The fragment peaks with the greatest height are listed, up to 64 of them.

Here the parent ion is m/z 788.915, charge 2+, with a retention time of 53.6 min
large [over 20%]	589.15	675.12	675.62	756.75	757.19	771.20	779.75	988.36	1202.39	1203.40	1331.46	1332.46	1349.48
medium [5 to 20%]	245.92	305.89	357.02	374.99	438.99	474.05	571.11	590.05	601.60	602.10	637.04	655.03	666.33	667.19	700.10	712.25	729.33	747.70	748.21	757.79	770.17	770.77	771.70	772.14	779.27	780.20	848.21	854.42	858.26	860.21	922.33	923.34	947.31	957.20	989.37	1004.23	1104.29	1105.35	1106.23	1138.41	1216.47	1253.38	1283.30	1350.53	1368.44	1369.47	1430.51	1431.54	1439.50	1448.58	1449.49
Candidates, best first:
1. KVFPTGVMQPMDVK - 99%
PTMs: none
Elemental formula: C71H117N17O19S2
Monoisotopic mass: 1575.8153 Da
Backbone bonds with an ion: 12 of 13
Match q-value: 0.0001
Order taken from the database: P10-M11
Peak identities:
y_11: 1202.39
y_12²⁺: 675.12
y_11 isotope: 1203.40
b_12: 1331.46
b_9: 988.36
y_5: 589.15
y_12: 1349.48
parent-H2O²⁺: 779.75
y_4-H2O or y_8²⁺: 474.05
y_12 isotope: 1350.53
y_11²⁺: 601.60
y_7: 848.21
b_3: 374.99
b_9 isotope: 989.37
y_9: 1004.23
y_13: 1448.58
y_13-NH3: 1431.54
y_10: 1105.35
y_2: 245.92
b_7: 729.33
b_13: 1430.51
y_5 isotope: 590.05
b_3-H2O: 357.02
b_8: 860.21
y_8: 947.31
y_5-H2O: 571.11
b_7-NH3: 712.25
b_11: 1216.47
y_6-NH3: 700.10
y_10 isotope: 1106.23
y_13 isotope: 1449.49

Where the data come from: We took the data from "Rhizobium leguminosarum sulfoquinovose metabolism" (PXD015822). organism=Rhizobium cf. leguminosarum. Sample conditions: material: whole cell lysate; treatment: sulfoquinovose. Digested with trypsin. Fragment spectra were generated by CID and measured on LTQ Orbitrap Elite. Expect fragment mass errors of up to 0.5 m/z.